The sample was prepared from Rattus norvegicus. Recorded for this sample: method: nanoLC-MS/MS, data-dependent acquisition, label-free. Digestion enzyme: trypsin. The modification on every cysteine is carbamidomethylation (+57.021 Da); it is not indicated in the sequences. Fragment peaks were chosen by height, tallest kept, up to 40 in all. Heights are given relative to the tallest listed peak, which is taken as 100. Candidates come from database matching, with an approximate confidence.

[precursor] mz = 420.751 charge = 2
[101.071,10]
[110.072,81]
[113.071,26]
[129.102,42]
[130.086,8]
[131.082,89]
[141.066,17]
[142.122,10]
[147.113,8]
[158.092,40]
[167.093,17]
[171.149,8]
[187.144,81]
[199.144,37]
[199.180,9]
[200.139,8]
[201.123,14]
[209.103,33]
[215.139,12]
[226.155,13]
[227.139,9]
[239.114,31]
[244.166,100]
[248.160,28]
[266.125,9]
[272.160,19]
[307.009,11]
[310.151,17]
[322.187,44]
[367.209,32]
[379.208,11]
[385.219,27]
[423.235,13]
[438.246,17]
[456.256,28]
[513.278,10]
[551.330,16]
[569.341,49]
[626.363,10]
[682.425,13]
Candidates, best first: unassigned
Precursor neutral mass: 839.487 Da